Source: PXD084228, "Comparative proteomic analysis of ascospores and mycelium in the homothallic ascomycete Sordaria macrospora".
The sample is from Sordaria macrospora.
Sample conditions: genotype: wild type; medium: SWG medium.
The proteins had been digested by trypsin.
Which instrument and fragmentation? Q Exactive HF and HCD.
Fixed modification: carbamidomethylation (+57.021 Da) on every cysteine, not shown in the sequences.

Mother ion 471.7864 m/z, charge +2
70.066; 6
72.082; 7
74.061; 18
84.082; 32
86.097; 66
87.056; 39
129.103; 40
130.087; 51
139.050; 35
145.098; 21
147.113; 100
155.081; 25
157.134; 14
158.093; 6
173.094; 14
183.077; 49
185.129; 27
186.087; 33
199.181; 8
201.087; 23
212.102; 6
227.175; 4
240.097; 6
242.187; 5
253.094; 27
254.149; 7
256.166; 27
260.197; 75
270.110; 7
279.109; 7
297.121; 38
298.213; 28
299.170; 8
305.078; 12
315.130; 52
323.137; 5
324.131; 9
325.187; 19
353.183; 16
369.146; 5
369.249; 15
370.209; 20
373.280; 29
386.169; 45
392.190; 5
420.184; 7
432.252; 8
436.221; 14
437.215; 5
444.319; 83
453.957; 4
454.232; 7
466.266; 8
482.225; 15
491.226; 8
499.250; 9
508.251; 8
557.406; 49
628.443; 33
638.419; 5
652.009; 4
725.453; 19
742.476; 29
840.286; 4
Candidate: [+27.9949]-TANALALLK (0.90)
Modified residues: formylation on the N-terminus | Elemental formula: C42H75N11O13 | Share of listed intensity explained: 79% | Cleavages seen: 7 of 8 | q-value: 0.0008 | Source protein: Large ribosomal subunit protein uL4 C-terminal domain-containing protein (SMACR_02606, A0A8S9A057) | Location: 164-172 | Protein's organism: Sordaria macrospora | Measured neutral mass: 941.558 Da | Order taken from the database: T1-A2
Peak labels:
70.066; 6 [?]
72.082; 7 [?]
74.061; 18 [imm. T]
84.082; 32 [imm. K-NH3]
86.097; 66 [imm. L/I]
87.056; 39 [imm. N]
129.103; 40 [y1-H2O]
130.087; 51 [y1-NH3]
139.050; 35 [?]
145.098; 21 [?]
147.113; 100 [y1]
155.081; 25 [?]
157.134; 14 [internal AL-CO]
158.093; 6 [internal AN-CO]
173.094; 14 [a2]
183.077; 49 [b2-H2O]
185.129; 27 [internal AL]
186.087; 33 [internal AN]
199.181; 8 [internal LL-CO]
201.087; 23 [b2]
212.102; 6 [?]
227.175; 4 [internal LL]
240.097; 6 [?]
242.187; 5 [y2-H2O]
253.094; 27 [?]
254.149; 7 [?]
256.166; 27 [internal ALA]
260.197; 75 [y2]
270.110; 7 [?]
279.109; 7 [?]
297.121; 38 [b3-H2O]
298.213; 28 [internal LAL]
299.170; 8 [internal NAL]
305.078; 12 [?]
315.130; 52 [b3]
323.137; 5 [?]
324.131; 9 [?]
325.187; 19 [?]
353.183; 16 [?]
369.146; 5 [b4-NH3]
369.249; 15 [internal ALAL]
370.209; 20 [internal ANAL]
373.280; 29 [y3]
386.169; 45 [b4]
392.190; 5 [?]
420.184; 7 [?]
432.252; 8 [?]
436.221; 14 [?]
437.215; 5 [?]
444.319; 83 [y4]
453.957; 4 [?]
454.232; 7 [?]
466.266; 8 [?]
482.225; 15 [b5-NH3]
491.226; 8 [?]
499.250; 9 [b5]
508.251; 8 [?]
557.406; 49 [y5]
628.443; 33 [y6]
638.419; 5 [?]
652.009; 4 [?]
725.453; 19 [y7-NH3]
742.476; 29 [y7]
840.286; 4 [?]